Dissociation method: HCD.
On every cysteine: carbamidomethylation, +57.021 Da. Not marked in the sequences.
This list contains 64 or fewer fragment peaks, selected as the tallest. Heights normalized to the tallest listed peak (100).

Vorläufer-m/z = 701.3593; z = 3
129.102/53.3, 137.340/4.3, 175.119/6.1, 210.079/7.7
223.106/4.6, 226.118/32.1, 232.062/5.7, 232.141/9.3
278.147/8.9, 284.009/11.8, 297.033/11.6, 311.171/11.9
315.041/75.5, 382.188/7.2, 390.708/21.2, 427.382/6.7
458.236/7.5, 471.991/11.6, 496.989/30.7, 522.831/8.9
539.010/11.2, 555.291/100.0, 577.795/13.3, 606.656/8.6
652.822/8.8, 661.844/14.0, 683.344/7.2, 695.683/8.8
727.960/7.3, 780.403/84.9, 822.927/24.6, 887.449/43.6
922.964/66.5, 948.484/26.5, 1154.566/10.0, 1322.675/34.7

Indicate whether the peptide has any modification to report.
Yes, this peptide has acetylation on the N-terminus.

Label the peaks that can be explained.
m/z 175.119: y1
m/z 232.141: y2
m/z 458.236: y4
m/z 555.291: y5
m/z 278.147: y5++
m/z 683.344: y6
m/z 780.403: y7
m/z 390.708: y7++
m/z 948.484: y9
m/z 887.449: y16++
m/z 922.964: y17++
m/z 1154.566: b10
m/z 577.795: b10++
m/z 1322.675: b12
m/z 661.844: b12++
m/z 822.927: b15++
m/z 382.188: y7-NH3++
m/z 311.171: b3-H2O
m/z 652.822: b12-H2O++
m/z 695.683: parent-NH3+++
m/z 226.118: internal PQ

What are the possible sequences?
(ac)-SKAENLRPSEPAPQPPEGR
Estimated confidence: 99%

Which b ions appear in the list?
b10, b12 and b15.

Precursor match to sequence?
+0.4 ppm, based on a calculated m/z of 701.3590.